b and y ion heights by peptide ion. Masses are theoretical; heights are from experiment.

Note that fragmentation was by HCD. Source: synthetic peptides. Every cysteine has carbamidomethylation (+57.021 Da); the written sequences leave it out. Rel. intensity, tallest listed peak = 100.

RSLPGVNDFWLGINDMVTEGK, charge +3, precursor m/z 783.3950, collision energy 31
147.113 11 y1
204.134 28 y2
267.150 2 y5²⁺
333.177 12 y3
357.224 29 b3
420.222 13 b8²⁺
434.225 48 y4
511.299 9 b5
533.293 16 y5
586.796 32 b10²⁺
610.367 20 b6
643.338 8 b11²⁺
664.333 15 y6
671.849 8 b12²⁺
724.410 7 b7
779.360 12 y7
839.437 100 b8
893.403 40 y8
919.443 3 y16²⁺
986.505 98 b9
1006.487 15 y9
1008.504 5 b18²⁺
1053.022 7 y19²⁺
1063.509 92 y10
1101.536 5 b20²⁺
1172.585 46 b10
1176.593 28 y11
1285.669 9 b11
1342.690 13 b12
1362.672 8 y12

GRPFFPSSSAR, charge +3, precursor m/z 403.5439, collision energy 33
175.119 48 y1
214.130 24 b2
246.156 6 y2
302.656 29 y6²⁺
303.163 11 b5²⁺
311.183 4 b3
333.188 13 y3
351.690 2 b6²⁺
395.206 2 b7²⁺
420.220 48 y4
458.251 98 b4
498.251 2 y9²⁺
507.252 100 y5
604.305 75 y6
605.319 73 b5

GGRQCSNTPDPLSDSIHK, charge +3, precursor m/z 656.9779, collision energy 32
147.113 28 y1
271.151 7 b3
280.124 4 b5²⁺
284.172 26 y2
380.661 5 b7²⁺
399.210 7 b4
400.219 5 y7²⁺
431.185 32 b8²⁺
448.745 61 y8²⁺
484.288 14 y4
506.259 5 y9²⁺
554.785 14 y10²⁺
559.241 10 b5
599.315 11 y5
605.309 5 y11²⁺
642.294 5 b12²⁺
686.347 53 y6
760.315 40 b7
799.431 17 y7
861.363 57 b8
896.484 100 y8
1011.511 19 y9
1073.443 32 b10
1108.563 43 y10
1209.611 4 y11

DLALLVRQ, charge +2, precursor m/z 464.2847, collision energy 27
147.076 10 y1
229.118 76 b2
258.169 2 y4²⁺
300.155 67 b3
303.178 17 y2
314.711 3 y5²⁺
350.229 4 y6²⁺
391.250 2 b7²⁺
402.246 55 y3
406.771 1 y7²⁺
413.239 19 b4
515.330 99 y4
526.324 8 b5
625.392 1 b6
628.414 69 y5
699.451 100 y6
781.493 7 b7
812.535 1 y7

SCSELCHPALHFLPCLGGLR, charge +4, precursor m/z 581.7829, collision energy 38
175.119 15 y1
248.070 15 b2
288.203 1 y2
335.102 1 b3
338.184 1 y6²⁺
345.224 2 y3
386.710 20 y7²⁺
402.246 22 y4
464.145 1 b4
515.330 25 y5
521.708 1 b9²⁺
585.316 4 y10²⁺
646.779 5 b11²⁺
675.361 28 y6
717.338 1 b19³⁺
725.903 4 y13²⁺
772.413 100 y7
874.318 3 b7
885.497 16 y8
1032.566 13 y9
1042.408 3 b9
1155.492 8 b10
1169.625 4 y10
1282.709 1 y11

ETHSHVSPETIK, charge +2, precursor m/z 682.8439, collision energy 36
147.113 100 y1
260.197 34 y2
361.245 33 y3
368.156 25 b3
455.188 21 b4
502.725 20 b9²⁺
567.799 21 y10²⁺
587.340 51 y5
592.247 31 b5
674.372 77 y6
691.316 42 b6
773.440 42 y7
778.348 40 b7
910.499 45 y8
997.531 54 y9
1004.443 17 b9

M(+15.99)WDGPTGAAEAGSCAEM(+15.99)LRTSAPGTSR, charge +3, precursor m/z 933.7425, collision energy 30
175.119 14 y1
334.122 51 b2
449.149 37 b3
506.170 17 b4
517.273 4 y5
661.330 5 y12²⁺
820.380 17 y15²⁺
832.329 6 b8
848.891 38 y16²⁺
884.409 70 y17²⁺
948.931 39 y18²⁺
984.449 100 y19²⁺
1019.968 40 y20²⁺
1048.478 76 y21²⁺
1099.002 22 y22²⁺
1147.529 62 y23²⁺
1176.039 93 y24²⁺
1233.553 57 y25²⁺

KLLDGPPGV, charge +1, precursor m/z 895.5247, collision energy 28
242.186 2 b2
272.160 11 y3
355.270 7 b3
369.213 100 y4
426.235 38 y5
470.297 66 b4
527.319 14 b5
541.262 8 y6
624.372 22 b6
654.346 16 y7
721.424 4 b7
767.430 6 y8
778.446 8 b8

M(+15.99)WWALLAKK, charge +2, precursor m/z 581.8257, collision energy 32
147.113 20 y1
275.208 18 y2
334.122 33 b2
346.245 21 y3
415.268 2 y7²⁺
459.329 20 y4
508.308 3 y8²⁺
520.201 24 b3
572.413 22 y5
591.238 10 b4
643.450 63 y6
704.323 6 b5
817.407 3 b6
829.529 100 y7
888.444 2 b7
1015.609 15 y8

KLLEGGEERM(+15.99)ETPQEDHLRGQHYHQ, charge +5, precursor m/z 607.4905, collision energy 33
147.076 100 y1
224.103 1 y3²⁺
242.186 27 b2
284.135 85 y2
292.632 1 y4²⁺
355.270 17 b3
364.203 1 b7²⁺
387.197 3 b10³⁺
392.532 23 y9³⁺
430.874 15 y10³⁺
447.199 19 y3
463.223 4 y7²⁺
463.894 9 b12³⁺
473.889 4 y11³⁺
484.313 9 b4
506.775 7 b9²⁺
519.765 16 y8²⁺
541.334 3 b5
548.926 58 y13³⁺
580.292 15 b10²⁺
582.608 3 y14³⁺
584.258 9 y4
588.294 77 y9²⁺
598.356 6 b6
644.814 34 b11²⁺
645.808 47 y10²⁺
695.338 51 b12²⁺
710.329 53 y11²⁺
743.864 2 b13²⁺
769.338 5 y6
769.682 5 y18³⁺
774.359 18 y12²⁺
807.893 4 b14²⁺
817.396 3 b21³⁺
822.885 60 y13²⁺
831.703 6 y20³⁺
850.711 53 y21³⁺
863.082 8 b22³⁺
872.415 33 b15²⁺
873.409 19 y14²⁺
893.725 38 y22³⁺
917.437 4 b23³⁺
929.928 5 b16²⁺
931.420 8 y23³⁺

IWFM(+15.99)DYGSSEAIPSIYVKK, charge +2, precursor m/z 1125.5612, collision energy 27
300.171 13 b2
537.340 21 y4
828.928 10 y15²⁺
834.508 100 y7
902.445 11 y16²⁺
947.592 13 y8
975.979 40 y17²⁺
1018.630 10 y9
1069.019 19 y18²⁺
1234.704 18 y11
1303.530 11 b11
1378.758 34 y13
1416.614 11 b12
1541.821 17 y14

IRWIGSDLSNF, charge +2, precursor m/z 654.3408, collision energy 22
166.086 35 y1
270.192 13 b2
280.129 62 y2
367.161 31 y3
414.722 10 b7²⁺
456.272 11 b3
471.264 22 b8²⁺
480.245 7 y4
514.780 23 b9²⁺
569.356 53 b4
571.801 53 b10²⁺
595.272 8 y5
626.377 11 b5
682.304 4 y6
713.409 15 b6
739.326 16 y7
828.436 42 b7
852.410 6 y8
941.520 84 b8
1028.552 100 b9
1038.489 10 y9
1142.595 31 b10
1194.590 3 y10